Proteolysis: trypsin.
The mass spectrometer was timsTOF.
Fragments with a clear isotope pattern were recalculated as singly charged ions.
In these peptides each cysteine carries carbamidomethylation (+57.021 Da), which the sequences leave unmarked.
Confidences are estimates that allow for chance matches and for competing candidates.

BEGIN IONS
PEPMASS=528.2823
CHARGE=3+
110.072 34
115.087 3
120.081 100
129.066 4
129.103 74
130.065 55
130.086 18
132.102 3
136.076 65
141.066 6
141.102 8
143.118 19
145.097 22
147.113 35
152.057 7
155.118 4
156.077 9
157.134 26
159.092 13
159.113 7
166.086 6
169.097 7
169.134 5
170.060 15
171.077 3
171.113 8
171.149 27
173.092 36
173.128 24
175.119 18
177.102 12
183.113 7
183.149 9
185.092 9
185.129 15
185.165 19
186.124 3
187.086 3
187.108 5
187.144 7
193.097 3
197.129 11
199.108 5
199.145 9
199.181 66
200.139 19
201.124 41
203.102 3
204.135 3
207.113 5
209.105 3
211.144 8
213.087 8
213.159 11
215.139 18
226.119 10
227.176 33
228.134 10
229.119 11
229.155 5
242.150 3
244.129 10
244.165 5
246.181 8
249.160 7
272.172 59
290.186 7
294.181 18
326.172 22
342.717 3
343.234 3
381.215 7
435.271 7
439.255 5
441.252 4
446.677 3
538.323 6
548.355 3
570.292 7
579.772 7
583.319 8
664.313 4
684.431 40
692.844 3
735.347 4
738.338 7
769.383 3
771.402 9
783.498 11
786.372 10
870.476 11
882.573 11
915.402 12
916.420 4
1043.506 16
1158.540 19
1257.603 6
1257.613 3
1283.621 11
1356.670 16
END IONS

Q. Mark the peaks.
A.
y1 +K	147.113
y2 +F	294.181
y3 +F	441.252
y4 +E	570.292
y6 +TD	786.372
y7 +E	915.402
y8 +K	1043.506
y9 +D	1158.540
y9²⁺	579.772
y10 +V	1257.603
y11 +V	1356.670
b2 +LL	227.176
y1-H2O	129.103
y1-NH3	130.086
a2	199.181
imm(F)	120.081

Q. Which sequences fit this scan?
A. LLVVDKETDEFFK (confidence 99%)

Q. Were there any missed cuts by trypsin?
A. Total missed: 1 (after K6).

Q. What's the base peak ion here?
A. The peak at m/z 120.081 belongs to imm(F), i.e. the immonium ion of phenylalanine.

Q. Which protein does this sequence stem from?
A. Na(+)/H(+) exchange regulatory cofactor NHE-RF1 (Nherf1, P70441), residues 223 to 235.